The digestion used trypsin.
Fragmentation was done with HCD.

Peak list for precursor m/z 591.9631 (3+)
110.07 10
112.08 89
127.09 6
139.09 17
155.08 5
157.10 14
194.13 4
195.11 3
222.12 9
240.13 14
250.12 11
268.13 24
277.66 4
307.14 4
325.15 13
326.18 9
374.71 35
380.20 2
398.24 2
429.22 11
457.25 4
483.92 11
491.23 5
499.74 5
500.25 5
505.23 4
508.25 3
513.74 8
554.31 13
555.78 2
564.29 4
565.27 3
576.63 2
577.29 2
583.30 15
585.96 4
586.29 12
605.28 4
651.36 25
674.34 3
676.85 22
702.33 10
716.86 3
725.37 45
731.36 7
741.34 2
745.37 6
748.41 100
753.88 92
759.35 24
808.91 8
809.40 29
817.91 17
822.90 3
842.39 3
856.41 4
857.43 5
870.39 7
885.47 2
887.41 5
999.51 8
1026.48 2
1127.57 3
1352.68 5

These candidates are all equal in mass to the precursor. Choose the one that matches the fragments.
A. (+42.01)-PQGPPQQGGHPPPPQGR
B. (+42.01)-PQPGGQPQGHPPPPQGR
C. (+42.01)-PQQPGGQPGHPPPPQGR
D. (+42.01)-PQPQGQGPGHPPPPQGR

A, i.e. (+42.01)-PQGPPQQGGHPPPPQGR. A count of matched b and y ions gives 20 for A, 15 for B, 13 for C and 13 for D.

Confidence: near certain
Identified fragments:
* 110.07 = immonium H
* 112.08 = a1
* 127.09 = int(GP-CO)
* 155.08 = int(GP)
* 195.11 = int(PP)
* 240.13 = a2
* 250.12 = b2-H2O
* 268.13 = b2
* 277.66 = y5 2+
* 307.14 = b3-H2O
* 325.15 = b3
* 326.18 = y6 2+
* 374.71 = y7 2+
* 380.20 = int(QGPP)
* 429.22 = int(HPPP)
* 457.25 = y4
* 483.92 = y14 3+
* 505.23 = b10-NH3 2+
* 508.25 = int(PPQQG)
* 513.74 = b10 2+
* 554.31 = y5
* 555.78 = y11-NH3 2+
* 564.29 = y11 2+
* 565.27 = int(PPQQGG)
* 585.96 = precursor-H2O 3+
* 586.29 = precursor-NH3 3+
* 605.28 = int(PQQGGH)
* 651.36 = y6
* 676.85 = y13 2+
* 716.86 = y14-NH3 2+
* 725.37 = y14 2+
* 745.37 = y15-NH3 2+
* 748.41 = y7
* 753.88 = y15 2+
* 809.40 = y16-NH3 2+
* 817.91 = y16 2+
* 885.47 = y8
* 999.51 = y10
* 1026.48 = b10
* 1127.57 = y11
* 1352.68 = y13